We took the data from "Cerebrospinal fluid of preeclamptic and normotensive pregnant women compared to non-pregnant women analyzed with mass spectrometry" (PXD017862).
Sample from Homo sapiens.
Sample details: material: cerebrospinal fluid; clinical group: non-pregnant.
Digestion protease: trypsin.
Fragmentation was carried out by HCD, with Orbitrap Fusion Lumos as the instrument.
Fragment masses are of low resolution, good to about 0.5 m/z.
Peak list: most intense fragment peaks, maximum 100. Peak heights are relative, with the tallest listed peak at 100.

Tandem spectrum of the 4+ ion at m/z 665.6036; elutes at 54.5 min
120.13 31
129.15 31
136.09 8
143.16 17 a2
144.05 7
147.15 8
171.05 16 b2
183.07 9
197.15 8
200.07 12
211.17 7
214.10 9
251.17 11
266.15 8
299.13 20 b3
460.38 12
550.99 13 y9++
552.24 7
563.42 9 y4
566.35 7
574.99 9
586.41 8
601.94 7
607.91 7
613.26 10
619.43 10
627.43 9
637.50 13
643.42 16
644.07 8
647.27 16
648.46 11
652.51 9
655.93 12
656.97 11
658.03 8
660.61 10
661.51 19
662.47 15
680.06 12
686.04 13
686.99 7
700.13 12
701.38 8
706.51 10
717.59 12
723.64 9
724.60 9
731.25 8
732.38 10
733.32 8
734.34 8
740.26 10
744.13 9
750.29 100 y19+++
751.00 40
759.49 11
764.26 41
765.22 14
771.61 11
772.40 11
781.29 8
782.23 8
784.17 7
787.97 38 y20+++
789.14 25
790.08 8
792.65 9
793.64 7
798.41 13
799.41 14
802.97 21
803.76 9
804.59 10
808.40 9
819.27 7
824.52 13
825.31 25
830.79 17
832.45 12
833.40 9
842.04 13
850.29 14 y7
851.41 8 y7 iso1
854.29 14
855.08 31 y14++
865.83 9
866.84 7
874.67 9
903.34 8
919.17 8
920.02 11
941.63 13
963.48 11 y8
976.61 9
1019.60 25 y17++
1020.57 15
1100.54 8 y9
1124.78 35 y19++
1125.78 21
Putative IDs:
  VAQLPLSLKDNGWHHICIAWTTR | 99%
Molecular formula: C121H187N35O31S; Calculated mass: 2658.3853 Da; Precursor mass error: -0.0 ppm; Bonds covered: 9 of 22; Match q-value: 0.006; From protein: Neuronal pentraxin receptor (NPTXR, O95502); Position in protein: 367-389; Order not fixed by the main ion series: V1-A2, P5-L6, S7-K9, D10-H14, C17-A19, W20-R23